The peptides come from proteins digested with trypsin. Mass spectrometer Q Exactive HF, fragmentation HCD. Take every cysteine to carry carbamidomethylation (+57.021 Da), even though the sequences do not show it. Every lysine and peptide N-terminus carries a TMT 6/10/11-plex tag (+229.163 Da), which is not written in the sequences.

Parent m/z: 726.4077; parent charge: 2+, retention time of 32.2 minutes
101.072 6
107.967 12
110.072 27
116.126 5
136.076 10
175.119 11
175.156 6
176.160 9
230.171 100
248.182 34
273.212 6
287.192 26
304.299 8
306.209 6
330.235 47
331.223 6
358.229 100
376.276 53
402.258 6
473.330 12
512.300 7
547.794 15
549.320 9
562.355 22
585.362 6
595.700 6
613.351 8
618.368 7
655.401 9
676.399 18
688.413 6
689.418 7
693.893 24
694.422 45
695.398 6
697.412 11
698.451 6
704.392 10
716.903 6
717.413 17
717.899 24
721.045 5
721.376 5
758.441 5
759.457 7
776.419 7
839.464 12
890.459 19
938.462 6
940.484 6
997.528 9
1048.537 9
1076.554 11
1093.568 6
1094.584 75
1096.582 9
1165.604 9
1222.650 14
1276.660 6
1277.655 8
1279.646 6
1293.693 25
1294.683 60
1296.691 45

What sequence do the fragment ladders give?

The precursor ion at m/z 726.4077 carries charge 2+, so its neutral mass is 1450.801 Da.

y series, C-terminal residue first, counted from water plus a proton (19.018):
y1 376.276: +357.258 = K(+229.16)
y2 562.355: +186.079 = W
y3 676.399: +114.044 = N
y4 839.464: +163.065 = Y
y6 997.528: +158.064 = possibly A + S, or G + T (order not shown)
y7 1094.584: +97.056 = P
Delta (MH+ - last y): 357.22 = possibly Q, or A + G, after taking off the terminal +229.16 (order not shown)

b series, N-terminal end first, starting from the mass of a proton (1.007):
b1 287.192: +286.185 = G with the terminal +229.16
b2 358.229: +71.037 = A
b4 512.300: +154.071 = possibly G + P (order not shown)
b5 613.351: +101.051 = T
b6 776.419: +163.068 = Y
b7 890.459: +114.040 = N
The whole peptide (MH+ - H2O) lies 543.34 above the last b ion, matching possibly K(+229.16) + W (order not shown)

Joining the ladders at b 512.300 and y 997.528: 57.01 = G

The peptide comes out as GAPGTYNWK, calculated mass 1450.797 Da.

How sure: 0.99
Ions assigned: immonium Y at 136.076 | intact tag at 230.171 | b1 at 287.192 | a2 at 330.235 | b2 at 358.229 | y1 at 376.276 | b4 at 512.300 | y7(2+) at 547.794 | y2 at 562.355 | b5 at 613.351 | y3 at 676.399 | prec-17(2+) at 717.899 | b6 at 776.419 | y4 at 839.464 | b7 at 890.459 | y6 at 997.528 | y7 at 1094.584